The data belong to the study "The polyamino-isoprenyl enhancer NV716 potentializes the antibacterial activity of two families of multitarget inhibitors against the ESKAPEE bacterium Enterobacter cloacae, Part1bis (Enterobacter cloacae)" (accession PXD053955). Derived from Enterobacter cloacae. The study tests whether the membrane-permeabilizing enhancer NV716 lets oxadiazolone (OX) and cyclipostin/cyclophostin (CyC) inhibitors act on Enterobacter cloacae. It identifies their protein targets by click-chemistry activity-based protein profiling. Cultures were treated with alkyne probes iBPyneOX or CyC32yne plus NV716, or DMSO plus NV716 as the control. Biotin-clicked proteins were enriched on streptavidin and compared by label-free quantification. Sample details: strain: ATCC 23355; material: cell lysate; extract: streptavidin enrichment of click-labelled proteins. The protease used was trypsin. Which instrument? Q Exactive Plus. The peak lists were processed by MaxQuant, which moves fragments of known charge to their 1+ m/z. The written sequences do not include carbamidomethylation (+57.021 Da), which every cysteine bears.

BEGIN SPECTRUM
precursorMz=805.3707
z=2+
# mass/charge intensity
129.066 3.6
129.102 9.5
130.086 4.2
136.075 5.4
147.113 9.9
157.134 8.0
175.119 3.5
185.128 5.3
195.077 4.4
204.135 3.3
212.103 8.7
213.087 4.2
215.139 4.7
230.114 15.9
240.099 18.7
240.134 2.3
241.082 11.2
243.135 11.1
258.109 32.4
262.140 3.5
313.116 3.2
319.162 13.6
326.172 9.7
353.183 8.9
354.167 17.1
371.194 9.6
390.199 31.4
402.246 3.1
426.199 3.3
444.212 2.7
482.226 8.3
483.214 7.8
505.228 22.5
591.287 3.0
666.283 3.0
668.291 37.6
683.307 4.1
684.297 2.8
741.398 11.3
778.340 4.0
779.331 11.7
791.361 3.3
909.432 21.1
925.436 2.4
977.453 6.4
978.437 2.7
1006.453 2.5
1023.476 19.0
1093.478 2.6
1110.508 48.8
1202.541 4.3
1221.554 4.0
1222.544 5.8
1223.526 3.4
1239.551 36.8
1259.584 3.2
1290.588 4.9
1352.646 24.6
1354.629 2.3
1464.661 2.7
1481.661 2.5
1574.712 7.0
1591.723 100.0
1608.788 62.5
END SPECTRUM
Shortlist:
1) QEIESNLQYDAGDK (confidence 99%)
Calculated mass: 1608.7267 Da; Precursor error: +0.1 ppm; Explained intensity: 61%; Stretches of unproven order: Q1-E2, L7-Q8
Explained peaks: y10 at 1110.508, y6 at 668.291, y11 at 1239.551, b2 at 258.109, y4 at 390.199, y12 at 1352.646, y5 at 505.228, y8 at 909.432, y9 at 1023.476, b2-H2O at 240.099, b3-NH3 at 354.167, a2 at 230.114, y3 at 319.162, b2-NH3 at 241.082, internal EI at 243.135, y1 at 147.113, b3 at 371.194, y1-H2O at 129.102, b3-H2O at 353.183, b4-H2O at 482.226, b4-NH3 at 483.214, Imm-Y at 136.075, internal EI-CO at 215.139, b10-H2O at 1202.541, y1-NH3 at 130.086, b6-H2O at 683.307, y7-H2O at 778.340, internal AG at 129.066, y2 at 262.140, internal IESN at 444.212, y13-NH3 at 1464.661, y10-NH3 at 1093.478, y9-NH3 at 1006.453, b8-NH3 at 925.436